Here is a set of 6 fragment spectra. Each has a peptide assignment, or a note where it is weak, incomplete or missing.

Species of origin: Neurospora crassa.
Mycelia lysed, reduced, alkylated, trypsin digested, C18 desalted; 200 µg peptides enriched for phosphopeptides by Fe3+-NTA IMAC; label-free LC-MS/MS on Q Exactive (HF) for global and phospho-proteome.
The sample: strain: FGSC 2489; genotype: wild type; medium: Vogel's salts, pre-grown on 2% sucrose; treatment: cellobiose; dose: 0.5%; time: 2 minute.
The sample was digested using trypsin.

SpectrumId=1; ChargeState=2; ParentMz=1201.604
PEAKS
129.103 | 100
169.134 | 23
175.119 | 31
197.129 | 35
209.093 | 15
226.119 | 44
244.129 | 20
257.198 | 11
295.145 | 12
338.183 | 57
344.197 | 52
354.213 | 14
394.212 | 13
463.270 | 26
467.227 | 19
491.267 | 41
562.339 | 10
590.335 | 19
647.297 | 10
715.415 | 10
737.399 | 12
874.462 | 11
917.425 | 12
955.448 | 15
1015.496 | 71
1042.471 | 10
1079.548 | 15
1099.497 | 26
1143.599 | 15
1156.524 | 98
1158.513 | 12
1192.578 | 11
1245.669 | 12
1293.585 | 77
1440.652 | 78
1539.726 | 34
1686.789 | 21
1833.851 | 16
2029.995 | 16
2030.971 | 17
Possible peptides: {"DKKPVFFVFHGGSGSSKEEYR at M+1": 0.99}
PTMs: none; Molecular formula: C110H161N29O32; Explained intensity: 83%; Measured neutral mass: 2401.193 Da (M+1 peak); Order not shown by the fragments: P4-V5, G14-E18
Peak identities: y11 (1156.52), y13 (1440.65), y12 (1293.59), y18^2 (1015.50), y2 (338.18), PVF internal (344.20), b2-H2O (226.12), PVFF internal (491.27), PV internal (197.13), y14 (1539.73), y1 (175.12), y10 (1099.50), PV-CO internal (169.13), y15 (1686.79), b2 (244.13), PVFFV internal (590.34), y3 (467.23), y18 (2030.00), y16 (1833.85), y20^2 (1143.60), y19^2 (1079.55), y8 (955.45), b3-H2O (354.21), VFF internal (394.21), y16^2 (917.43), PVFFVF internal (737.40), FF internal (295.15), b10 (1245.67), precursor-NH3^2 (1192.58), KK internal (257.20), y12^2 (647.30), b6 (715.42), y9 (1042.47)

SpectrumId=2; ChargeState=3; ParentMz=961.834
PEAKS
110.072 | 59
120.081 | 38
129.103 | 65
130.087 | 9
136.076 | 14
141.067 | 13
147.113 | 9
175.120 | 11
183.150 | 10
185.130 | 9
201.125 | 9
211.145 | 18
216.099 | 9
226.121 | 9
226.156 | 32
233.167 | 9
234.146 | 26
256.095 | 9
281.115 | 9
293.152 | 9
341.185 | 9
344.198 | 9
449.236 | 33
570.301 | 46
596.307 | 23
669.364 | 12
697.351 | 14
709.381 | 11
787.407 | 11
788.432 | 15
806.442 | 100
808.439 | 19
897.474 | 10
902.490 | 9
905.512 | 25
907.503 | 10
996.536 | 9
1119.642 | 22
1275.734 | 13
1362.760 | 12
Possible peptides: {"GTDPKDENITVVGGHSGVTIVPLFSQSK at M+1": 0.80, "GTDPKDEN[+0.9840]ITVVGGHSGVTIVPLFSQSK": 0.05}
The extra dalton could be deamidation or an isotope peak.
Measured neutral mass: 2882.480 Da (M+1 peak)
Peak identities (first sequence): y7 (806.44), y1-H2O (129.10), Imm-H (110.07), Imm-F (120.08), y4 (449.24), PK internal (226.16), y2 (234.15), y8 (905.51), y5 (596.31), y10 (1119.64), PL internal (211.15), y7-H2O (788.43), PKDENI internal (697.35), b2-H2O (141.07), y12 (1275.73), y13 (1362.76), PL-CO internal (183.15), b3-H2O (256.10), DPK internal (341.19), y1 (147.11), TV internal (201.13), SQ internal (216.10), y1-NH3 (130.09)

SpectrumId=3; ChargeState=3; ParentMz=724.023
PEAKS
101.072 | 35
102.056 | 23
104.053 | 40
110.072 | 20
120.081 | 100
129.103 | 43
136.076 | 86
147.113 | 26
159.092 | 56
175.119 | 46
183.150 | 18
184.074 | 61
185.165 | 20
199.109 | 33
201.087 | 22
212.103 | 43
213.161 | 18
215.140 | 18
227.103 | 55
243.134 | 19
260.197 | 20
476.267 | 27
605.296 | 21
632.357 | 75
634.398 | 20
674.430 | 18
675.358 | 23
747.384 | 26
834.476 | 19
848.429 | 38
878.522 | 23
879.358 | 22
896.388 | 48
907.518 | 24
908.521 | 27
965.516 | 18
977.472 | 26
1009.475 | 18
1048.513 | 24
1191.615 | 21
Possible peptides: {"QGLNNFAEILAETDGVMVAR with a sodium ion in place of a proton (+21.982 Da); the site is not settled": 0.40}
Measured neutral mass: 2169.047 Da
Peak identities: Imm-F (120.08), y6 (632.36), b8 (896.39), y1 (175.12), Imm-M (104.05), y8 (848.43), a1 (101.07), y4 (476.27), y7 (747.38), y9 (977.47), y10 (1048.51), Imm-E (102.06), b8-NH3 (879.36), b9 (1009.48)

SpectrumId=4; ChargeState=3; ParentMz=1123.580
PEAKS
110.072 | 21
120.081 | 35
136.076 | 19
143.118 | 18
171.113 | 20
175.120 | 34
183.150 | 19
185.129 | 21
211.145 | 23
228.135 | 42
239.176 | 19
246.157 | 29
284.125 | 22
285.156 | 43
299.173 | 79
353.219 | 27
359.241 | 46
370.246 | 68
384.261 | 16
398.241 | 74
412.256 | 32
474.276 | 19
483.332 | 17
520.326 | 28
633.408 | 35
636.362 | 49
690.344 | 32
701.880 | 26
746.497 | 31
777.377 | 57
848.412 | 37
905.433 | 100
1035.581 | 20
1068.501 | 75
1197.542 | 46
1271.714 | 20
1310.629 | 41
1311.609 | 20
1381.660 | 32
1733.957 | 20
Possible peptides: {"ILGVHIIGPNAGEMIAEGTLALEYGASSEDIAR at M+1": 0.99}
PTMs: none; Molecular formula: C147H239N39O49S; Explained intensity: 58%; Measured neutral mass: 3367.718 Da (M+1 peak); Order not shown by the fragments: I1-H5, G8-E13, I15-L20, S28-D30
Peak identities: y9 (905.43), y10 (1068.50), y7 (777.38), b13^2 (636.36), y3 (359.24), y11 (1197.54), y12 (1310.63), y8 (848.41), b6 (633.41), y1 (175.12), y6 (690.34), y13 (1381.66), b7 (746.50), y2 (246.16), b5 (520.33), b14^2 (701.88), IA internal (185.13), Imm-H (110.07), LG internal (171.11), b13 (1271.71), Imm-Y (136.08), LG-CO internal (143.12)

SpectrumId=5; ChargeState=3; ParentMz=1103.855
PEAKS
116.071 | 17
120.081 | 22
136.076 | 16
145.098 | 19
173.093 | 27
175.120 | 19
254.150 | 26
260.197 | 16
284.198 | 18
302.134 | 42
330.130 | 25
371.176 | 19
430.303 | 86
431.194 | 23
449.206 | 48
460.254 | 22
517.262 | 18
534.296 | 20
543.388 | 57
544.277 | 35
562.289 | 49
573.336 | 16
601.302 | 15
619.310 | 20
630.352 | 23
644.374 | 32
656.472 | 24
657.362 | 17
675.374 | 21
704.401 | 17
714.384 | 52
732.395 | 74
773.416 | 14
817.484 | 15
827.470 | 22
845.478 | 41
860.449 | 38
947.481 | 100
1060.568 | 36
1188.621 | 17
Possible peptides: {"ATVDDFPLC[+57.0215]IHMVSNEYEQLSSEALE[+14.0157]AAR": 0.40}
Measured neutral mass: 3308.543 Da
Peak identities: y9 (947.48), y8 (860.45), y10 (1060.57), y6 (644.37), b2 (173.09), b3-H2O (254.15), VDD internal (330.13), y4 (460.25), Imm-F (120.08), a2 (145.10), PLC[+57.0215] internal (371.18), y1 (175.12), y11 (1188.62), y5 (573.34), Imm-Y (136.08), y7 (773.42)

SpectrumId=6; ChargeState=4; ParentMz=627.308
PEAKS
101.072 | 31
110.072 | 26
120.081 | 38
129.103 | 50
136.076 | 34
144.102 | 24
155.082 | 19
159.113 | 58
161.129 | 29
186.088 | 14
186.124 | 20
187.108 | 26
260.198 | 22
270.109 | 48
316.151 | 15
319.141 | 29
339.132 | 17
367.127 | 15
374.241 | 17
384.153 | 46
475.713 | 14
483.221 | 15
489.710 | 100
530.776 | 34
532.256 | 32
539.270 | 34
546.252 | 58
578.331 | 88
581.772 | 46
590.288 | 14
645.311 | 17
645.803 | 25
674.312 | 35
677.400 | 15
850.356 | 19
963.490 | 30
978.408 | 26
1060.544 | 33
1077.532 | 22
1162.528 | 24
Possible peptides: unidentified
Measured neutral mass: 2505.203 Da